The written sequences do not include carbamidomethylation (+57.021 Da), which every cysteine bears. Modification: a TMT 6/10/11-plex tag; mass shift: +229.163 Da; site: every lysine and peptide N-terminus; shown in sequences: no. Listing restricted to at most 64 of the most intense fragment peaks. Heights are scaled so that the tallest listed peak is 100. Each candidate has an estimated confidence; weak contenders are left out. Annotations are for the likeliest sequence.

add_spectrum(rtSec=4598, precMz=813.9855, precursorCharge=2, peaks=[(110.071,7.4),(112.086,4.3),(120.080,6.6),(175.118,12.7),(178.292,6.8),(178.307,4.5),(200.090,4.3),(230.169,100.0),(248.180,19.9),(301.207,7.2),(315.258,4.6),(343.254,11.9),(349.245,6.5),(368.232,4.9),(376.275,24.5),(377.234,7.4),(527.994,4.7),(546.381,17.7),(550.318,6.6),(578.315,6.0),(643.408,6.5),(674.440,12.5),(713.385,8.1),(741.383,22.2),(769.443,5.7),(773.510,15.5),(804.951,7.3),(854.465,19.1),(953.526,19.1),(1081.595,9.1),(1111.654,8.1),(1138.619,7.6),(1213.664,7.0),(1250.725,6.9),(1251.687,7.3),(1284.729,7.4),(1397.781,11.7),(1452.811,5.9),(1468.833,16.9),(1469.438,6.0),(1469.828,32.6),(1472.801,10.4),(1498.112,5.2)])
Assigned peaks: y1 at 376.28; y3 at 546.38; y4 at 674.44; y5 at 773.51; y10 at 1250.73; b1 at 377.23; b4 at 578.32; b5 at 741.38; b6 at 854.47; b7 at 953.53; b8 at 1081.60; b9 at 1138.62; b10 at 1251.69; a1 at 349.25; a4 at 550.32; a5 at 713.39; Imm-F at 120.08; cleaved tag at 230.17
Candidate: FGGSYIVQGLK
Confidence: near certain, 99%
Other contenders: nothing close
Modifications: only the fixed ones | Calculated mass: 1625.9547 Da | Precursor error: +1.1 ppm | Matched intensity: 57% | Measured neutral mass: 1625.956 Da

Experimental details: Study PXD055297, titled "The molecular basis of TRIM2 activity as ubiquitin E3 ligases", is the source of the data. The study's record names Homo sapiens and Mus musculus. Proteins were subjected to digestion with trypsin. Fragmentation used: HCD.